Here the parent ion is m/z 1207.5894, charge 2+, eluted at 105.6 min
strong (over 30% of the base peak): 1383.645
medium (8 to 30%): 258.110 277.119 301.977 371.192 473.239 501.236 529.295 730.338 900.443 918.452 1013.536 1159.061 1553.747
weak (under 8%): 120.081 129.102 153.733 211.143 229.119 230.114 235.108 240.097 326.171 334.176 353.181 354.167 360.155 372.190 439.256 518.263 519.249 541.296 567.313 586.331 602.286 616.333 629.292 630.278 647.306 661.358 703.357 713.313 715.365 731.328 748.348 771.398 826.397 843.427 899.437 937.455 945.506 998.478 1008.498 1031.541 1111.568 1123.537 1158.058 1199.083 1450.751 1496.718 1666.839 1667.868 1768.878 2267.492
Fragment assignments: 1383.645 -> y13+, 1553.747 -> y15+, 371.192 -> b3+, 900.443 -> b8-H2O+, 529.295 -> y5+, 918.452 -> b8+, 258.110 -> b2+, 1013.536 -> b9-H2O+, 501.236 -> b4-NH3+, 277.119 -> internal FE, 730.338 -> b6-H2O+, 120.081 -> Imm-F, 354.167 -> b3-NH3+, 731.328 -> b6-NH3+, 748.348 -> b6+, 1008.498 -> y10+, 616.333 -> y6+, 1496.718 -> y14+, 518.263 -> b4+, 1666.839 -> y16+, 129.102 -> y1-H2O+, 1031.541 -> b9+, 703.357 -> y7+, 843.427 -> b7-H2O+, 630.278 -> b5-NH3+, 647.306 -> b5+, 629.292 -> b5-H2O+, 1199.083 -> prec-NH3++, 937.455 -> y9+, 235.108 -> internal SF, 240.097 -> b2-H2O+, 211.143 -> internal IP, 1123.537 -> y11+, 1111.568 -> b10-NH3+, 353.181 -> b3-H2O+, 230.114 -> a2+
Peptide matches: {"QELFETIGIPYDASFSSPDAVK": 0.99}
Calculated mass: 2413.1689 Da
Precursor mass error: -1.9 ppm
Bond coverage: 14 of 21

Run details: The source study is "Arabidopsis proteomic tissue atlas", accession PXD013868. Species of origin: Arabidopsis thaliana. Recorded for this sample: strain: Columbia-0; genotype: wild type. The digesting enzyme was trypsin. Measured on Q Exactive HF (HCD).